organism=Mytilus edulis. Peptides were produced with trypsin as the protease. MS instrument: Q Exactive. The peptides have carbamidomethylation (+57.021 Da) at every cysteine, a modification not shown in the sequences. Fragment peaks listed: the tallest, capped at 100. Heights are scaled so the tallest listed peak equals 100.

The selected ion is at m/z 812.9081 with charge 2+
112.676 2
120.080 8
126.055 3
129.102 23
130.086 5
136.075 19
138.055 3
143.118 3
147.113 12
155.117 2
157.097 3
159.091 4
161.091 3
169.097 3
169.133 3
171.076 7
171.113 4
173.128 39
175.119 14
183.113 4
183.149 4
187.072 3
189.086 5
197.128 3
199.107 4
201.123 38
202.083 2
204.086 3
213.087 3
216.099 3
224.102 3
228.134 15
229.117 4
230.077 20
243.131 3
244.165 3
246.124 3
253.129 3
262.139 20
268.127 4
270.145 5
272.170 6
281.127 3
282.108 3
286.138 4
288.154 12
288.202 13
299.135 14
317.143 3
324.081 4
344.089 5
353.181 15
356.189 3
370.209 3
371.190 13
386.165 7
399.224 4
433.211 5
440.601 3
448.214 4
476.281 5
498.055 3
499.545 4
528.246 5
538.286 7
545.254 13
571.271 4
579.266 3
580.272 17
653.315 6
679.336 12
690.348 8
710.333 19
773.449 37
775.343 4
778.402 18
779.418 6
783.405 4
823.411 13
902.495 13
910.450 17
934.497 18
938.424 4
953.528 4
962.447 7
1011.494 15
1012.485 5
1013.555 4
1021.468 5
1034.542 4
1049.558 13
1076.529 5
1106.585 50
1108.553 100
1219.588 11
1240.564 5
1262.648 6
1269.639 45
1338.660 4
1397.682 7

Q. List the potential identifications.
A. SLSTQPTSLGDYIDK
Assignment confidence: secure, 99%

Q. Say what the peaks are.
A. y1-H2O 129.102, y1-NH3 130.086, Y immonium 136.075, y1 147.113, a2 173.128, b2-H2O 183.113, b2 201.123, y2 262.139, int PTS-H2O 268.127, b3-H2O 270.145, int PTS 286.138, b3 288.154, int STQ-H2O 299.135, int STQ 317.143, b4-H2O 371.190, int PTSL 399.224, y4 538.286, int PTSLGD 571.271, y5 653.315, y6 710.333, y7 823.411, y8 910.450, y9 1011.494, y10 1108.553, y11-NH3 1219.588

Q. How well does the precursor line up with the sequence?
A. Compared with the calculated m/z (812.9069), the error amounts to +1.5 ppm.

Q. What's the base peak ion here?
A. The signal at m/z 1108.553 corresponds to y10, namely the last 10 residues (PTSLGDYIDK), charge 1+.

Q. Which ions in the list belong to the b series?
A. b2 and b3.